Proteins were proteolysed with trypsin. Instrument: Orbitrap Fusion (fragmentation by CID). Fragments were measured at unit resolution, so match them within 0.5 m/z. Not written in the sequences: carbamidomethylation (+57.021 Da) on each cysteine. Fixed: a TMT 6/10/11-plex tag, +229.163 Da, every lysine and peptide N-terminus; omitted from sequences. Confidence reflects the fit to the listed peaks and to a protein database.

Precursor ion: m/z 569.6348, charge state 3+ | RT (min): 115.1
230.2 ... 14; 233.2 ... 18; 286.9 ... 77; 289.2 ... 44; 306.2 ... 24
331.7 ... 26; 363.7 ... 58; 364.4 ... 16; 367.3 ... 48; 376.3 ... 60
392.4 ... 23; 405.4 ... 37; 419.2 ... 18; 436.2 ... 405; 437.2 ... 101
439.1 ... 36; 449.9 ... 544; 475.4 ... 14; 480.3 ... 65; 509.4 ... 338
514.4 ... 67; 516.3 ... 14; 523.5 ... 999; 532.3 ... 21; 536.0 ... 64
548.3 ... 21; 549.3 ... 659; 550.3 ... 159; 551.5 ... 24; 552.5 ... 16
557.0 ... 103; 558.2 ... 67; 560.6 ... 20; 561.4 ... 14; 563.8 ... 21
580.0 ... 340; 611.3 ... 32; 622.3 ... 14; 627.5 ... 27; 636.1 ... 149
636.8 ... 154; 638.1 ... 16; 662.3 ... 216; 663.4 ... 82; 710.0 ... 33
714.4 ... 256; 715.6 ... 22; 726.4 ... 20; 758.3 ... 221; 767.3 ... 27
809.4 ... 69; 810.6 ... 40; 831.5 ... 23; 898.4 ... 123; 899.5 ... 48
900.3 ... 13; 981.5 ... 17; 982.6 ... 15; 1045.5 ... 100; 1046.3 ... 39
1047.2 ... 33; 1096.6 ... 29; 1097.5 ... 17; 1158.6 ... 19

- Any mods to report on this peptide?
  None to report.

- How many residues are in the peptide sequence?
  12 residues long.

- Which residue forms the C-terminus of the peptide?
  R = arginine.

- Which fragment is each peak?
  y2 289.2, b3^2 306.2, y5^2 331.7, b4^2 363.7, b1 367.3, b5^2 392.4, y6^2 405.4, y3 436.2, y3 13C 437.2, b6^2 449.9, b2 480.3, b7^2 523.5, y4-17 532.3, y4 549.3, y4 13C 550.3, b8^2 580.0, b3 611.3, b9^2 636.8, y5 662.3, y5 13C 663.4, b10^2 710.0, b4 726.4, b11-17^2 or b11-18^2 758.3, y6 809.4, y6 13C 810.6, b6 898.4, b6 13C 899.5, y8 981.5, b7 1045.5, b7 13C 1046.3, y9 1096.6, y9 13C 1097.5, b8 1158.6

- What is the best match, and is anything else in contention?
  HIMDGDFILFNR
Assignment confidence: 99%

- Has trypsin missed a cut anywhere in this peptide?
  Count: 0.

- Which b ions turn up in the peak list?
  b1, b2, b3, b4, b5, b6, b7, b8, b9 and b10.

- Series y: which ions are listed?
  y2, y3, y4, y5, y6, y8 and y9.

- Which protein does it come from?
  DNA-directed RNA polymerase subunit (PAPYR_1390, A0ABQ8USU9), residues 447 to 458.